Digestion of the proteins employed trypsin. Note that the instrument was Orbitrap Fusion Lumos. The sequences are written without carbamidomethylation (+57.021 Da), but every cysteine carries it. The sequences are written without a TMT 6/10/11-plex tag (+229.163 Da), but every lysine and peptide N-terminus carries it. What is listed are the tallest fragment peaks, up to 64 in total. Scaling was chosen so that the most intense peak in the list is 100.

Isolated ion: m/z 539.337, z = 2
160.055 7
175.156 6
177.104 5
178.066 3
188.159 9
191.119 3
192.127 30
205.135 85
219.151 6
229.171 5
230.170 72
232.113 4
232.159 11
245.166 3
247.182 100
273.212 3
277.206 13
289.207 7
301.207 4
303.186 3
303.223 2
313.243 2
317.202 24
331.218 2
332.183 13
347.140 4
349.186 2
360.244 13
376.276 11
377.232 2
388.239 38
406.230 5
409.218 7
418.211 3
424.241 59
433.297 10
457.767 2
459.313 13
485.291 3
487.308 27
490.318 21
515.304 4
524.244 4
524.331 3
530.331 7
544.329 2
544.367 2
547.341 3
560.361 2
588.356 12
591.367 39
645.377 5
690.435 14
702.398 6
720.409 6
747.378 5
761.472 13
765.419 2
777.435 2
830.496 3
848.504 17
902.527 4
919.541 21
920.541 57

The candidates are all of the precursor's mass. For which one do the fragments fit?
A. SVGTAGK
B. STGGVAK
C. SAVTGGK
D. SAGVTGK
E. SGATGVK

The peptide is SAVTGGK (C).

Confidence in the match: 99%
Explained peaks: 376.28 -> y1 +K, 433.30 -> y2 +G, 490.32 -> y3 +G, 591.37 -> y4 +T, 690.44 -> y5 +V, 761.47 -> y6 +A, 317.20 -> b1 +S, 388.24 -> b2 +A, 487.31 -> b3 +V, 588.36 -> b4 +T, 645.38 -> b5 +G, 702.40 -> b6 +G, 289.21 -> a1, 360.24 -> a2, 459.31 -> a3, 560.36 -> a4, 530.33 -> precursor-H2O++, 230.17 -> cleaved tag